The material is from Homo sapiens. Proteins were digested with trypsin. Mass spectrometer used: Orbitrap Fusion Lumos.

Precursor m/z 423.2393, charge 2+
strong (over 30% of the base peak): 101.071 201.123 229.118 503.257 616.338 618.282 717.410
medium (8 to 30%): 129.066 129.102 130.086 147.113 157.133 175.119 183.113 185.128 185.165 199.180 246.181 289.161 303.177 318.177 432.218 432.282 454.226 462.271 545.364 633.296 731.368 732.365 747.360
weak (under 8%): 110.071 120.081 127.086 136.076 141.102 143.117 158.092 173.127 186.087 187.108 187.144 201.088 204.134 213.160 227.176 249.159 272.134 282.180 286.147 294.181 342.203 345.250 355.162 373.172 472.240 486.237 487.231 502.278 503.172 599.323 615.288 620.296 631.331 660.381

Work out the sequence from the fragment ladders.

From precursor m/z 423.2393 and charge 2+, the neutral mass comes to 844.464 Da.

From the C-terminus, the y series, with water plus one proton (19.018) as its origin:
y1 147.113: +128.095 = K
y2 246.181: +99.068 = V
y3 345.250: +99.069 = V
y4 432.282: +87.032 = S
y5 545.364: +113.082 = L/I
y7 717.410: +172.046 = a gap that could be D + G
Last y ion to MH+: 128.06 = a gap that could be Q, or A + G

The b series goes from the N-terminus, and its starting value is a proton (1.007):
b 129.066: +128.059 = a gap that could be Q, or A + G
b 186.087: +57.021 = G

From b 186.087, y 545.364 and the neutral mass: 115.03 = D

Reading, N- to C-terminus: {128.059}GDLSVVK (unresolved stretches are given as masses). L stands for leucine or isoleucine, which have the same mass.

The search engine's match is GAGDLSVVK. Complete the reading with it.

- GA: calculated 128.059, observed 128.059
Total: 844.465 Da calculated, 844.464 Da from the precursor.

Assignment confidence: 99%
Ions assigned: 101.071 [a2]; 129.066 [b2]; 129.102 [y1-H2O]; 130.086 [y1-NH3]; 147.113 [y1]; 158.092 [a3]; 186.087 [b3]; 246.181 [y2]; 345.250 [y3]; 373.172 [internal GDLS]; 432.282 [y4]; 545.364 [y5]; 717.410 [y7]
Another precursor seems to contribute: LLDVDNR/2 at m/z 422.73, with 175.119 [y1]; 227.176 [b2]; 289.161 [y2]; 342.203 [b3]; 503.257 [y4]; 618.282 [y5]; 731.368 [y6]